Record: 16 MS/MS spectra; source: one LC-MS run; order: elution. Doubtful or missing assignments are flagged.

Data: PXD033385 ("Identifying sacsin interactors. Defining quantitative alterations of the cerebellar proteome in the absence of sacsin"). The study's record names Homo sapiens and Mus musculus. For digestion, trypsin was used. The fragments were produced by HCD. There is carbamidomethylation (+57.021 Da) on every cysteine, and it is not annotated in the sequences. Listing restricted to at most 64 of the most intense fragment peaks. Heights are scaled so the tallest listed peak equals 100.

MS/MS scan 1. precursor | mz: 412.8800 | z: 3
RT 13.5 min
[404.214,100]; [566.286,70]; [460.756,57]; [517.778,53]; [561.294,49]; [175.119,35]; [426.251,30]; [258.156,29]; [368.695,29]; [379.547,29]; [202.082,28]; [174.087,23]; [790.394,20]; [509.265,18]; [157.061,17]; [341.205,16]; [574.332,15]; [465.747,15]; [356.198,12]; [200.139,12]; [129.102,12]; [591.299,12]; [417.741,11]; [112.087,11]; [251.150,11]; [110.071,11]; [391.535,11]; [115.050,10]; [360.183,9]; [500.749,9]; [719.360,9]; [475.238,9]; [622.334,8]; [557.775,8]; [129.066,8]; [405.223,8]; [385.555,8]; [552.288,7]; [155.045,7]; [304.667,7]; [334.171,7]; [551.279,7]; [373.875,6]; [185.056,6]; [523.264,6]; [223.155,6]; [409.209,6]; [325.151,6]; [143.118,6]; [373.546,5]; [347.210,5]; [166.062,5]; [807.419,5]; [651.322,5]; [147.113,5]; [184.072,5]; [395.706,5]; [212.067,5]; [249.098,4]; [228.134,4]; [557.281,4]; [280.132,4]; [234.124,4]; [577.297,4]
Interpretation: NSNIAQNYRR as its M+1 isotope
Reliability: high
Explained peaks:
112.087: immonium R-NH3
174.087: a2
175.119: y1
184.072: b2-H2O
185.056: b2-NH3
200.139: int. NI-CO
202.082: b2
228.134: int. NI
304.667: y4++
360.183: y5-NH3++
368.695: y5++
404.214: y6++
460.756: y7++
509.265: y8-NH3++
517.778: y8++
552.288: y9-H2O++
561.294: y9++
591.299: y4-NH3
719.360: y5-NH3
790.394: y6-NH3
807.419: y6

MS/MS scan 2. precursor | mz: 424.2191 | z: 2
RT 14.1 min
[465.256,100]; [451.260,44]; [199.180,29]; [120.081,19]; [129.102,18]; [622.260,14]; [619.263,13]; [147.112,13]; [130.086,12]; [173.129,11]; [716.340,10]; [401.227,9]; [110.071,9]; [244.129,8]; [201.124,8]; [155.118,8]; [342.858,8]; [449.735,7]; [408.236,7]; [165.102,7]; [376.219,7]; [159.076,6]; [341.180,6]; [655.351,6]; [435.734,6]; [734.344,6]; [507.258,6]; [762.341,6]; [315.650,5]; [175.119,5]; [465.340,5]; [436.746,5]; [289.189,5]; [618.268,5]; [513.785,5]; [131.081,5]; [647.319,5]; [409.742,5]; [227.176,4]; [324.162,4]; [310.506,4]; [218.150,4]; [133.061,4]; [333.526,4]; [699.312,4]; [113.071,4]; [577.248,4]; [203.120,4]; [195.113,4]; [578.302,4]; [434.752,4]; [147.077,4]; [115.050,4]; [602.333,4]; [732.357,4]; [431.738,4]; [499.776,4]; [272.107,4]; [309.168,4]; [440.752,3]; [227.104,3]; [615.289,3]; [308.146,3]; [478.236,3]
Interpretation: LSS[Dehydrated]AMSAAK
Reliability: fairly high
Explained peaks:
129.102: y1-H2O
130.086: y1-NH3
147.112: y1
173.129: a2
201.124: b2
218.150: y2
289.189: y3
315.650: y7-NH3++
324.162: y7++
341.180: b4
376.219: y4
507.258: y5
578.302: y6
647.319: y7
716.340: y8-H2O
734.344: y8

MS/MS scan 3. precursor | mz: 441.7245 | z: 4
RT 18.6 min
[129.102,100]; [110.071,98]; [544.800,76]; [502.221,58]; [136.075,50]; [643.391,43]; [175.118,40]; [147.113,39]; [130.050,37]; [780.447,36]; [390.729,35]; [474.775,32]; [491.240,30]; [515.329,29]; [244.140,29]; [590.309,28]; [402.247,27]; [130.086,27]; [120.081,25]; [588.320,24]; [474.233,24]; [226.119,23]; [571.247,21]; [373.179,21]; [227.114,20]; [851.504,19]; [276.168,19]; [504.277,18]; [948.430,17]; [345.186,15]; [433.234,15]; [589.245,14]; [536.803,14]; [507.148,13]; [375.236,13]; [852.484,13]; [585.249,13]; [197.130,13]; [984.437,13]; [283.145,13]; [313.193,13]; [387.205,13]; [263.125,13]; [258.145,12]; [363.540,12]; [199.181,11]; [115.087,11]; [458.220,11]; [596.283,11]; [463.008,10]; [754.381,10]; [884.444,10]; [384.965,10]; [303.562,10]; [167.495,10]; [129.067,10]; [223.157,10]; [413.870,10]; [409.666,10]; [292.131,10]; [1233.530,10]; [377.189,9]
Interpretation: SREESSGT[Dehydrated]PAHQLNLR
Reliability: fairly high
Explained peaks:
110.071: immonium H
175.118: y1
227.114: b2-NH3
244.140: b2
345.186: a3
363.540: y10+++
373.179: b3
390.729: y6++
402.247: y3
474.233: a4
474.775: y8++
502.221: b4
515.329: y4
544.800: y10++
571.247: b5-H2O
588.320: y11++
643.391: y5
780.447: y6
984.437: b10

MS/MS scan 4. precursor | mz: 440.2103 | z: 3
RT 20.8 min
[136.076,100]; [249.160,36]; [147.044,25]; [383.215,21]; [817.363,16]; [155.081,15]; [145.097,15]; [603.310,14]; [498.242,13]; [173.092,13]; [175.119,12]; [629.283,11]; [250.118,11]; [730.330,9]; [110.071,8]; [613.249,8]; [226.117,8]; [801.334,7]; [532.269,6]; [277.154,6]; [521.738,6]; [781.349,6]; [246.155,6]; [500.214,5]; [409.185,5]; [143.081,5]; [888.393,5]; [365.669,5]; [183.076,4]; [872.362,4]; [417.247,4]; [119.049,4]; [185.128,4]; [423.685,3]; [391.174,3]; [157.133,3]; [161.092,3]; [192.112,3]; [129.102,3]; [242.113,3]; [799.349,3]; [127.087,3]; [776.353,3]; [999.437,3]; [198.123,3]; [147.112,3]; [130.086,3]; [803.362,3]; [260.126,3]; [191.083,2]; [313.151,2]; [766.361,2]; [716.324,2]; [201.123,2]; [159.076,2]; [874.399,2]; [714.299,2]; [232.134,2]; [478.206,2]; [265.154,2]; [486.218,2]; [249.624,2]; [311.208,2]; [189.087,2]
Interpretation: unknown

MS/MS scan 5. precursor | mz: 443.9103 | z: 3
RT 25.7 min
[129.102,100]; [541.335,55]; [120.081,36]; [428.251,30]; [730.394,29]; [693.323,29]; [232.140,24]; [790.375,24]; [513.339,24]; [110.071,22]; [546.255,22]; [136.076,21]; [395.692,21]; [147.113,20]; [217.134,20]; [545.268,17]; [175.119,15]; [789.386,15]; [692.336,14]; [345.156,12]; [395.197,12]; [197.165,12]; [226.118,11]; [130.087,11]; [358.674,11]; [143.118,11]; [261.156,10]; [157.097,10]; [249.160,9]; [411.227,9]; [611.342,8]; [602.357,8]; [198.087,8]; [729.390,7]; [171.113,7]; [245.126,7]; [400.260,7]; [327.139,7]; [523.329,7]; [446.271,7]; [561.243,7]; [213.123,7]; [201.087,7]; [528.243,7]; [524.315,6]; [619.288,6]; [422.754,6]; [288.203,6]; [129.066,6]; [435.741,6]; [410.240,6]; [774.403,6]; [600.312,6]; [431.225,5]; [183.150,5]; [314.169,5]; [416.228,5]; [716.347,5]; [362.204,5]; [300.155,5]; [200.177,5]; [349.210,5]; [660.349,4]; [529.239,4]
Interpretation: KVAEIPFNS[Dehydrated]TNK
Reliability: medium
Other candidates: KVAEIPFNST[Dehydrated]NK [very low]
Explained peaks (top candidate):
120.081: immonium F
129.102: y1-H2O
130.087: y1-NH3
147.113: y1
200.177: a2
261.156: y2
300.155: int. VAE
314.169: int. AEI
362.204: y3
395.197: y7++
410.240: b4-H2O
411.227: b4-NH3
428.251: b4
431.225: y4
513.339: a5
523.329: b5-H2O
528.243: y5-NH3
529.239: int. PFNS[Dehydrated]T
541.335: b5
545.268: y5
692.336: y6
789.386: y7

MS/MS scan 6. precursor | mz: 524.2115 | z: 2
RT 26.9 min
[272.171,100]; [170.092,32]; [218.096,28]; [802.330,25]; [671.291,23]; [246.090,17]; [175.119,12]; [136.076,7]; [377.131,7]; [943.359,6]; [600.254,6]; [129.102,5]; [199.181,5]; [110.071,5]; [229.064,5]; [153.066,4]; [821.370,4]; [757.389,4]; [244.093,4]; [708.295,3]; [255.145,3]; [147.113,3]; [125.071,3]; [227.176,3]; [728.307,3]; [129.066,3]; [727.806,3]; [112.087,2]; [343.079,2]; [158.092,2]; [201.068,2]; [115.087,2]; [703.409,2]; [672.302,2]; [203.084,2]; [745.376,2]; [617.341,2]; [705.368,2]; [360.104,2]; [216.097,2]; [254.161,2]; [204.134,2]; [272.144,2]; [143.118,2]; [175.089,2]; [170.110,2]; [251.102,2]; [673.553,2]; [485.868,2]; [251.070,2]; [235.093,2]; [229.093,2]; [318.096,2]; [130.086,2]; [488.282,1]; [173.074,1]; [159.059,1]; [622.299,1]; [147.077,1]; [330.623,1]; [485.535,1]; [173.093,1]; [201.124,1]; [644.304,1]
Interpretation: NMMAACD[Dehydrated]PR
Reliability: fairly high
Explained peaks:
112.087: immonium R-NH3
158.092: y1-NH3
175.089: int. MA-CO
175.119: y1
203.084: int. MA
218.096: a2
229.064: b2-NH3
246.090: b2
254.161: y2-H2O
255.145: y2-NH3
272.171: y2
360.104: b3-NH3
377.131: b3
600.254: y5
671.291: y6
802.330: y7

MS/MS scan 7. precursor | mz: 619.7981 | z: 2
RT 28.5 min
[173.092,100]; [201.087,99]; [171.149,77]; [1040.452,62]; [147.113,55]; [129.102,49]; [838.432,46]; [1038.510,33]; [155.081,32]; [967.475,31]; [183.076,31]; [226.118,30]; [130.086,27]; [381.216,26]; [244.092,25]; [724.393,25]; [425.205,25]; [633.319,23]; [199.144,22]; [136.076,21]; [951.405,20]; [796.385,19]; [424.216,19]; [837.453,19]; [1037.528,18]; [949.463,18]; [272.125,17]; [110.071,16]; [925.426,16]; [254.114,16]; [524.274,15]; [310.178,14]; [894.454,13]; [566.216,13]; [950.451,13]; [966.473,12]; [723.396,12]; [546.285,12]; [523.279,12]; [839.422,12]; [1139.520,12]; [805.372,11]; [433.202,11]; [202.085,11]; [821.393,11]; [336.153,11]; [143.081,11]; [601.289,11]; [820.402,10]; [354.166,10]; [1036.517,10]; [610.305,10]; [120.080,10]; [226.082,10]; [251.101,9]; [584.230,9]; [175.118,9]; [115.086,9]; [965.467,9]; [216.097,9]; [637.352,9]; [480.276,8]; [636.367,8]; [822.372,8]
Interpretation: VVDEYSLNS[Formyl]GK
Reliability: fairly high
Explained peaks:
129.102: y1-H2O
130.086: y1-NH3
136.076: immonium Y
147.113: y1
171.149: a2
199.144: b2
425.205: b4-H2O
433.202: y4
546.285: y5
633.319: y6
796.385: y7
925.426: y8
1040.452: y9
1139.520: y10

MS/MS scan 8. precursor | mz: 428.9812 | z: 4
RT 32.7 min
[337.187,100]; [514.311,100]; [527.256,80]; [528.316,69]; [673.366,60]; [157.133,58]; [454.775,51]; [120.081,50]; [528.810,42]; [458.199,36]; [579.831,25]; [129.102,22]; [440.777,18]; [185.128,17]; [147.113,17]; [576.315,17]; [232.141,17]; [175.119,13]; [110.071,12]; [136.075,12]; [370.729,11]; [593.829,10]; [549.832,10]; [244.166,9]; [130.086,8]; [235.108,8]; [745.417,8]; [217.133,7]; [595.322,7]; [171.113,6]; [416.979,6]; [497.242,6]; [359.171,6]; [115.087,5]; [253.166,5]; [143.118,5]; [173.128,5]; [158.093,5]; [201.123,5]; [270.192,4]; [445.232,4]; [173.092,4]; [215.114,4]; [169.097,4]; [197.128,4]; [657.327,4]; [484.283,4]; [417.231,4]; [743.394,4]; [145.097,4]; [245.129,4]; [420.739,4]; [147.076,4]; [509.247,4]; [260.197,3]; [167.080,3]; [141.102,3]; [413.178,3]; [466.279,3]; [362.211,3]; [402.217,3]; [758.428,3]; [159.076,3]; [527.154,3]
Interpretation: LRLSNRPAFMPS[Dehydrated]EGR
Reliability: low
Other candidates: LRLSNRPAFMPSE[Dehydrated]GR [very low]
Explained peaks (top candidate):
120.081: immonium F
158.093: y1-NH3
175.119: y1
215.114: y2-NH3
232.141: y2
253.166: b2-NH3
270.192: b2
370.729: b6++
413.178: y4-NH3
454.775: b8++
509.247: y5-H2O
527.256: y5
593.829: b10++

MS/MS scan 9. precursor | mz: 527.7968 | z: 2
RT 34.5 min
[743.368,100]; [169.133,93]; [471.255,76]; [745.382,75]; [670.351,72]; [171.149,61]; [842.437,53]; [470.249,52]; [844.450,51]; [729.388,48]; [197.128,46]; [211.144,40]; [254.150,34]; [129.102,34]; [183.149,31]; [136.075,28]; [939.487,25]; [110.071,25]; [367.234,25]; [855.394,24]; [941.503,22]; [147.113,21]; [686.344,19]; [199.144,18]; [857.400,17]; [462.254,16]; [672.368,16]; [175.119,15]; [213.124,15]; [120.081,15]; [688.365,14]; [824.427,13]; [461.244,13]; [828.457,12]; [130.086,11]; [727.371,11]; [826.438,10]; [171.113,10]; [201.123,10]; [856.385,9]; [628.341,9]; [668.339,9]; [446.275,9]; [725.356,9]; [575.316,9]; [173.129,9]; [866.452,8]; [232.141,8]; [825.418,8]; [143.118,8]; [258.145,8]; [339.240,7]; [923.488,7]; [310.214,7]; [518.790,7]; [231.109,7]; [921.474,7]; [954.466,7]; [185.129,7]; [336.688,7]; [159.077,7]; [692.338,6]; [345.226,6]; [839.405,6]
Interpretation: IPVGP[Oxidation]ETLGR
Reliability: medium
Explained peaks:
175.119: y1
183.149: a2
211.144: b2
232.141: y2
254.150: int. PVG
310.214: b3
339.240: a4
345.226: y3
367.234: b4
446.275: y4
462.254: y9-H2O++
471.255: y9++
518.790: p-H2O++
575.316: y5
670.351: y6-H2O
688.365: y6
727.371: y7-H2O
745.382: y7
826.438: y8-H2O
844.450: y8
923.488: y9-H2O
941.503: y9

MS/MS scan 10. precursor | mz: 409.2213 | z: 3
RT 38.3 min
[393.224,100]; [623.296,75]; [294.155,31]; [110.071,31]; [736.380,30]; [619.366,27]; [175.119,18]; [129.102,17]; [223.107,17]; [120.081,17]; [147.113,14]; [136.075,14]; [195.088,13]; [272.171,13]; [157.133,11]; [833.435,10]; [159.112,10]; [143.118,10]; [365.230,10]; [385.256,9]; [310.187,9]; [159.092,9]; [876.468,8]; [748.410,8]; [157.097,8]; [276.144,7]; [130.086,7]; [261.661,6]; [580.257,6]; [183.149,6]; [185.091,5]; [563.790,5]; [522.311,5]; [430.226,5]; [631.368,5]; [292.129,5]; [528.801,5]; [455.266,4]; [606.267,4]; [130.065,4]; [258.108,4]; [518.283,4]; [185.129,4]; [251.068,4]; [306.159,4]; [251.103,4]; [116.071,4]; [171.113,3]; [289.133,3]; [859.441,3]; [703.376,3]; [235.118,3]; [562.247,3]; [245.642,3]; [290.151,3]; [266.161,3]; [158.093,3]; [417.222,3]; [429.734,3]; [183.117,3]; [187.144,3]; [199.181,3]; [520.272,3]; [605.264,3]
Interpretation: HGVVPLAT[Dehydrated]YMR
Reliability: fairly high
Explained peaks:
110.071: immonium H
129.102: int. GV-CO
136.075: immonium Y
157.097: int. GV
157.133: int. LA-CO
158.093: y1-NH3
175.119: y1
185.129: int. LA
195.088: b2
235.118: y3++
245.642: b5++
266.161: a3
276.144: b3-H2O
289.133: y2-NH3
294.155: b3
306.159: y2
365.230: a4
393.224: b4
417.222: y7++
606.267: y5-NH3
623.296: y5
736.380: y6
833.435: y7

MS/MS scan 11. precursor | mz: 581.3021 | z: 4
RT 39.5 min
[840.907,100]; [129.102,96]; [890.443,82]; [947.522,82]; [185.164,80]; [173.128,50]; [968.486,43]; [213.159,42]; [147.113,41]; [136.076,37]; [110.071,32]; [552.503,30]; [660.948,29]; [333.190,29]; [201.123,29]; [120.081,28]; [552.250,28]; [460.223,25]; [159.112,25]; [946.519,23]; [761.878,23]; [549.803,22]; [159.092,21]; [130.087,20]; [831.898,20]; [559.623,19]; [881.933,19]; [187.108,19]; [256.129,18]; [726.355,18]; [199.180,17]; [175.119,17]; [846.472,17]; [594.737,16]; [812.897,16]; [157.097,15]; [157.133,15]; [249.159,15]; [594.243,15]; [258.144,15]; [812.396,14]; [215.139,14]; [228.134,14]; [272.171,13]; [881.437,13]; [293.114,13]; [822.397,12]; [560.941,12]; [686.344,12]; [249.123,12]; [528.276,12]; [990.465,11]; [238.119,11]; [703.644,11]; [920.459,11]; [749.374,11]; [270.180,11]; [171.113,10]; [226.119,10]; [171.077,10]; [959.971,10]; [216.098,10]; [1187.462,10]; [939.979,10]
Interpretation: VSSIGVVGTAEQNRTHSASFFK
Reliability: high
Explained peaks:
110.071: immonium H
120.081: immonium F
129.102: y1-H2O
130.087: y1-NH3
147.113: y1
159.112: a2
187.108: b2
256.129: b3-H2O
258.144: int. SIG
270.180: int. IGV
528.276: y4
560.941: y15+++
686.344: y6
726.355: y12++
761.878: y13++
812.396: y14++
812.897: y14++ 13C
831.898: y15-H2O++
840.907: y15++
881.437: y16-H2O++
881.933: y16-NH3++
890.443: y16++
939.979: y17++
959.971: y18-NH3++
968.486: y18++

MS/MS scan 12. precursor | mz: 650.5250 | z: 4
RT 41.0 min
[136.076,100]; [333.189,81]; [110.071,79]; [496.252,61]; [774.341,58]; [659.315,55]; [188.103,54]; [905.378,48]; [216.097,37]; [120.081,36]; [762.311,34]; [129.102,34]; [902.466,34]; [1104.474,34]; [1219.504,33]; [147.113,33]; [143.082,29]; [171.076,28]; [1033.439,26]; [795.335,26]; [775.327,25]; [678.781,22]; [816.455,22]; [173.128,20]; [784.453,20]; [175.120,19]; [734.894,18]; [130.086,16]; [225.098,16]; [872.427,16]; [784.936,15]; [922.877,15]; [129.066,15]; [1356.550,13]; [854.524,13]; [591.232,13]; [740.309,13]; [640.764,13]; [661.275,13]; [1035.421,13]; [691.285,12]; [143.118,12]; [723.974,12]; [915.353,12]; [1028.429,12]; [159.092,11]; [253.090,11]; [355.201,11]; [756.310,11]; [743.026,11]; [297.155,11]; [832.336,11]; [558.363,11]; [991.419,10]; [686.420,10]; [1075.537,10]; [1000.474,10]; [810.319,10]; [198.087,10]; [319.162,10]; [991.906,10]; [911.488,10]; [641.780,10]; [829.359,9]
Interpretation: NTVDTSHEDMIHDAQMDYYGTR
Reliability: high
Explained peaks:
110.071: immonium H
136.076: immonium Y
175.120: y1
188.103: a2
198.087: b2-H2O
216.097: b2
225.098: int. SH
297.155: b3-H2O
333.189: y3
496.252: y4
659.315: y5
661.275: y16+++
678.781: y11++
723.974: y18+++
756.310: b19+++
762.311: y19+++
774.341: y6
775.327: b20+++
795.335: y20+++
905.378: y7
922.877: y15++
991.419: y16++
1033.439: y8
1104.474: y9
1219.504: y10
1356.550: y11

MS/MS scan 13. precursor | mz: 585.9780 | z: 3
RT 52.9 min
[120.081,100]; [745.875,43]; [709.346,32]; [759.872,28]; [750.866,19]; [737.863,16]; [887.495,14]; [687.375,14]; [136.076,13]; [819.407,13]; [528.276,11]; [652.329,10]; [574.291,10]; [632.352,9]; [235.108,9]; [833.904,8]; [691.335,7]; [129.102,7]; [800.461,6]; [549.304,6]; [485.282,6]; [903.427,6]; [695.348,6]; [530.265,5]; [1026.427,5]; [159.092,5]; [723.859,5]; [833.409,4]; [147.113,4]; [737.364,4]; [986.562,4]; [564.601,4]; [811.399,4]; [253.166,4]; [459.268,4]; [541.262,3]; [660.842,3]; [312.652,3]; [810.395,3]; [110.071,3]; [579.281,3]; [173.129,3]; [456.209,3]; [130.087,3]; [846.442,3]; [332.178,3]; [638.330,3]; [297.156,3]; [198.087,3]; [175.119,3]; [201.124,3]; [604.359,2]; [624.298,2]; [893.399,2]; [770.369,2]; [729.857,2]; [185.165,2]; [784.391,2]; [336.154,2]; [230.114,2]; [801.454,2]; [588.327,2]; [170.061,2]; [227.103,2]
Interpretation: QSVPETQVSILDNGLR
Reliability: fairly high
Explained peaks:
175.119: y1
198.087: b2-H2O
297.156: b3-H2O
459.268: y4
541.262: b5
549.304: y10-NH3++
574.291: y5
624.298: b6-H2O
687.375: y6
770.369: b7
800.461: y7
887.495: y8
986.562: y9

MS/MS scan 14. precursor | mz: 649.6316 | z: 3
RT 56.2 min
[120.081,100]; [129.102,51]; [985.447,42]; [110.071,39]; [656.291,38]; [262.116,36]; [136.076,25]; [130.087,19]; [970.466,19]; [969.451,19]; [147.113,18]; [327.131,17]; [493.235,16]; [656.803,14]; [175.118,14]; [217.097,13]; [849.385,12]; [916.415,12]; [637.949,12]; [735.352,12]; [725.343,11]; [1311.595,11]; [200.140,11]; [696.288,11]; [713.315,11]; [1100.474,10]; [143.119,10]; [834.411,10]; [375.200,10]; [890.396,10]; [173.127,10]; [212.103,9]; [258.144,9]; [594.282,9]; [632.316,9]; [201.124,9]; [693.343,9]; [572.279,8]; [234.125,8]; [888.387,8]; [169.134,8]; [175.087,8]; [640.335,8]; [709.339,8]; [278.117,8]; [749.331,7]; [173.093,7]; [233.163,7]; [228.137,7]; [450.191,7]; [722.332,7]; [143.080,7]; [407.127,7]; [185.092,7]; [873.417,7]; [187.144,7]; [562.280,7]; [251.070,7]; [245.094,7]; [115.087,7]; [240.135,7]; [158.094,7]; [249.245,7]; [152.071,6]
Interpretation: FNFLNPNDPYH[Oxidation]AYYR
Reliability: low
Other candidates: FNFLNPNDP[Oxidation]YHAYYR [very low]
Explained peaks (top candidate):
110.071: immonium H
120.081: immonium F
136.076: immonium Y
158.094: y1-NH3
175.118: y1
212.103: int. NP
234.125: a2
245.094: b2-NH3
262.116: b2
327.131: int. YY
375.200: int. NFL
493.235: y7++
572.279: y4
656.291: y10++
713.315: y11++
725.343: y5
888.387: y6
985.447: y7
1100.474: y8
1311.595: y10

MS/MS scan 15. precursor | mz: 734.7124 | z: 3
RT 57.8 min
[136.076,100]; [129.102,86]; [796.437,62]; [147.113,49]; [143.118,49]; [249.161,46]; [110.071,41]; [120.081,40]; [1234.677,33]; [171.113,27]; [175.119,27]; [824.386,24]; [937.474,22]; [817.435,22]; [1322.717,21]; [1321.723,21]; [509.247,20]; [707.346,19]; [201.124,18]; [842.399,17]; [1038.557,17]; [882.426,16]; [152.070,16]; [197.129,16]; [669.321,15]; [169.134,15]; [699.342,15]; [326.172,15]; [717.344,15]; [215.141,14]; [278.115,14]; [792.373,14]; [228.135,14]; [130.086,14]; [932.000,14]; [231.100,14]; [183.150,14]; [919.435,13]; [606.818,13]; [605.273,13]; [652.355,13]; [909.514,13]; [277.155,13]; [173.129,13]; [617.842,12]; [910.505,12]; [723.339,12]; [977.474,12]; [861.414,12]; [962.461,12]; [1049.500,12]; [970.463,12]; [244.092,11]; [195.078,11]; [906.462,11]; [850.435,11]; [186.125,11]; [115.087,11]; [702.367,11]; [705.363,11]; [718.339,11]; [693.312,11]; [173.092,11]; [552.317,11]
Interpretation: YINNYNVSPVELPFGGYKK
Reliability: high
Explained peaks:
120.081: immonium F
129.102: y1-H2O
130.086: y1-NH3
136.076: immonium Y
147.113: y1
249.161: a2
277.155: b2
278.115: int. GGY
326.172: int. PVE
552.317: y5
617.842: y11++
652.355: y12-H2O++
796.437: y7
906.462: y16++
909.514: y8
1038.557: y9
1234.677: y11
1321.723: y12
1322.717: y12 13C

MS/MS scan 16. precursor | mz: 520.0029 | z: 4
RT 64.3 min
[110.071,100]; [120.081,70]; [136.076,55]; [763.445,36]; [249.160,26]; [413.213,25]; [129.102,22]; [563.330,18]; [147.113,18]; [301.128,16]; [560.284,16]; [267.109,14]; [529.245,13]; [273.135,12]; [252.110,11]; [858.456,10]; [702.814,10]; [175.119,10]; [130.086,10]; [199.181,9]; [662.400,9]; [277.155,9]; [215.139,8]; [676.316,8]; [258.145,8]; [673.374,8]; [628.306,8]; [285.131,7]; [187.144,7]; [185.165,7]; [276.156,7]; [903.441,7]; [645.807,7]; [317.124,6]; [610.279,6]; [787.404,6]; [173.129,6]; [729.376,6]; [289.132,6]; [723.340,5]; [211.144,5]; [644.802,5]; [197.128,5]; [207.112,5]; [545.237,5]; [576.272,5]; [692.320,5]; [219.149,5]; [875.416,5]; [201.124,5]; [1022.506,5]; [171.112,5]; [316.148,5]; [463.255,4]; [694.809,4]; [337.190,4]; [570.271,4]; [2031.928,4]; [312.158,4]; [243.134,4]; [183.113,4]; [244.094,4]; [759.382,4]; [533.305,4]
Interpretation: HYLDFINH[Oxidation]YANLFHEK
Reliability: medium
Explained peaks:
110.071: immonium H
120.081: immonium F
129.102: y1-H2O
130.086: y1-NH3
136.076: immonium Y
147.113: y1
207.112: y3++
249.160: int. YL-CO
258.145: y2-H2O
267.109: int. HE
273.135: a2
276.156: y2
277.155: int. YL
289.132: int. H[Oxidation]Y-CO
301.128: b2
317.124: int. H[Oxidation]Y
337.190: y5++
413.213: y3
529.245: b4
560.284: y4
610.279: b9++
644.802: y10++
645.807: b10++
673.374: y5
676.316: b5
702.814: b11++
787.404: y6
858.456: y7
903.441: b7